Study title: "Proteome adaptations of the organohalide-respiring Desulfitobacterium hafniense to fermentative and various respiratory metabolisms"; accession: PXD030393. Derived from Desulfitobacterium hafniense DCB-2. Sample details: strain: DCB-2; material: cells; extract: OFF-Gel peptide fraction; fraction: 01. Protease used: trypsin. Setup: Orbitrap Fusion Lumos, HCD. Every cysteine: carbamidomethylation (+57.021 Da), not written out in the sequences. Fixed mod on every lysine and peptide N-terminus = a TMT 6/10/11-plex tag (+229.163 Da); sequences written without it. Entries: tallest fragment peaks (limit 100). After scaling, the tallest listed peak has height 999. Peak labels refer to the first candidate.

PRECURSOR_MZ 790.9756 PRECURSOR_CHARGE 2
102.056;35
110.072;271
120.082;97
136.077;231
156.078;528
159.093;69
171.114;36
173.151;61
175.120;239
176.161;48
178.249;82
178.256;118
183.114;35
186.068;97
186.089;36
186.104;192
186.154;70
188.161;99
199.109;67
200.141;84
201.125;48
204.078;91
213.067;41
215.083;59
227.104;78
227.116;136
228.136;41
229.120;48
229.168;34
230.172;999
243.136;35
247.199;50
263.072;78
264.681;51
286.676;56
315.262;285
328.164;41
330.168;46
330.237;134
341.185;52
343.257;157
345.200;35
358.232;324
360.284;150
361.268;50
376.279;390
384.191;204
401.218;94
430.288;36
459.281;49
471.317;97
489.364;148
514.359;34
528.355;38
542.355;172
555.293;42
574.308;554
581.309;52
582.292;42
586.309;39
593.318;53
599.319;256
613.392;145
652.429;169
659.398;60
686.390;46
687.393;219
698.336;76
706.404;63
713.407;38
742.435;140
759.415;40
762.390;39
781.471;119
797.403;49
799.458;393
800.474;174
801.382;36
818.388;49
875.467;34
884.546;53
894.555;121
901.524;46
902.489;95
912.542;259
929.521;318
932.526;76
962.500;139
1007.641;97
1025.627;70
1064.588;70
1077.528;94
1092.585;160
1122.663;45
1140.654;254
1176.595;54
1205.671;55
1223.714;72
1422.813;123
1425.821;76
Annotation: 376.279: y_1 +K, 489.364: y_2 +I, 652.429: y_3 +Y, 781.471: y_4 +E, 894.555: y_5 +L, 1007.641: y_6 +I, 1122.663: y_7 +D, 1223.714: y_8 +T, 358.232: b_1 +Q, 459.281: b_2 +T, 574.308: b_3 +D, 687.393: b_4 +I, 800.474: b_5 +L, 929.521: b_6 +E, 1092.585: b_7 +Y, 1205.671: b_8 +I, 330.237: a_1, 659.398: a_4, 901.524: a_6, 1064.588: a_7, 330.168: internal TDI, 102.056: imm(E), 136.077: imm(Y), 230.172: intact tag
Peptide call: QTDILEYIK (confidence 99%)
Mods: only the fixed ones; Formula: C67[13C]8H123N13[15N]2O21; Share of listed intensity explained: 38%; Protein match: LexA repressor (lexA, B8FWD3); Position in protein: 9-17; Protein's organism: Desulfitobacterium hafniense; Residues the ladder does not order: none